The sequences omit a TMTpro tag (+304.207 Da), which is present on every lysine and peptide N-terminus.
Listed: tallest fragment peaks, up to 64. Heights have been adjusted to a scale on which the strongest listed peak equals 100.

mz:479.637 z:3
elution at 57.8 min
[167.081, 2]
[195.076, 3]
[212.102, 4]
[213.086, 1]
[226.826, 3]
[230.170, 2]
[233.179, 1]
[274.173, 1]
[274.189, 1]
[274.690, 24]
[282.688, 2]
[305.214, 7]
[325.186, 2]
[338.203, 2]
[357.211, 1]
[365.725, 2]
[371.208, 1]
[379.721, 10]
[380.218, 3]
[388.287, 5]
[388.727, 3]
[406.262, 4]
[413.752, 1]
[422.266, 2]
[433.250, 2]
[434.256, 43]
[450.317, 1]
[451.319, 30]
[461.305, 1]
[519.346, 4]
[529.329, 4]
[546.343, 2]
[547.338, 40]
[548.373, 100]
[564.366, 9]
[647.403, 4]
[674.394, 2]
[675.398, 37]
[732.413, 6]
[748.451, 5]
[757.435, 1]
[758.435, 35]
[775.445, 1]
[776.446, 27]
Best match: ELQTIPK (prob. 0.99)
Modifications: only the fixed ones
Matched intensity: 82%
Bond coverage: 6 of 6
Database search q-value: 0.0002
Observed mass: 1435.889 Da
Residues the ladder does not order: none
Ion assignments: 451.319 [y1], 548.373 [y2], 274.690 [y2 2+], 434.256 [b1], 547.338 [b2], 675.398 [b3], 776.446 [b4], 529.329 [b2-H2O], 758.435 [b4-H2O], 406.262 [a1], 519.346 [a2], 647.403 [a3], 748.451 [a4], 305.214 [cleaved tag]

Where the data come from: Protease used: trypsin. Instrument: Orbitrap Fusion Lumos.